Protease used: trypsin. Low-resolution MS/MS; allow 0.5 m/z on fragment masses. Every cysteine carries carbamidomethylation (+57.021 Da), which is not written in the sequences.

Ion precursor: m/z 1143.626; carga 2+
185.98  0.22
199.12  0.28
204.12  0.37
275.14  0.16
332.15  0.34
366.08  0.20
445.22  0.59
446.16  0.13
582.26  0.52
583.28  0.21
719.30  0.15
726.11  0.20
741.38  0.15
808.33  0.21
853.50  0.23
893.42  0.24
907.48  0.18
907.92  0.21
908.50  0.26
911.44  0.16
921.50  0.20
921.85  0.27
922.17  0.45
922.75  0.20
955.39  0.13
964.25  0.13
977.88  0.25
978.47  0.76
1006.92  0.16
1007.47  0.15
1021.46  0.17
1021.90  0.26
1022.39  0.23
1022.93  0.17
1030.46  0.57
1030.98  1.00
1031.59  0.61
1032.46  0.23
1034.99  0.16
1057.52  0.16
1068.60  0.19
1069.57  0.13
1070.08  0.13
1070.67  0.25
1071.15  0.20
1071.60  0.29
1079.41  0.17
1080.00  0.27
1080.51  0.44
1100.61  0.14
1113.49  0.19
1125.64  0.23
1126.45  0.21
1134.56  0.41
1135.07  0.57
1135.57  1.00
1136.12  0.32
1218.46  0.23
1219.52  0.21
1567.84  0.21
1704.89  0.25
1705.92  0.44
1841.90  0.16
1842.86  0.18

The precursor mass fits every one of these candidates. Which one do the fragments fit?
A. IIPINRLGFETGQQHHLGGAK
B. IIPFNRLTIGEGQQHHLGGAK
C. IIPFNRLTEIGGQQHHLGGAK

B fits best. b and y ion matches: 15 for A, 21 for B and 18 for C.

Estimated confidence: 99%
Peaks accounted for: 199.12 -> a2, 275.14 -> y3, 332.15 -> y4, 445.22 -> y5, 446.16 -> y5 M+1, 582.26 -> y6, 583.28 -> y6 M+1, 719.30 -> y7, 741.38 -> b6, 908.50 -> y17 2+, 921.50 -> b16 2+, 955.39 -> b8, 978.47 -> b17 2+, 1030.98 -> y19 2+, 1034.99 -> b19 2+, 1068.60 -> b9, 1069.57 -> b9 M+1, 1070.67 -> b20 2+, 1125.64 -> b10, 1135.07 -> precursor-H2O 2+, 1135.57 -> precursor-NH3 2+, 1218.46 -> y12, 1219.52 -> y12 M+1, 1567.84 -> b14, 1704.89 -> b15, 1841.90 -> b16, 1842.86 -> b16 M+1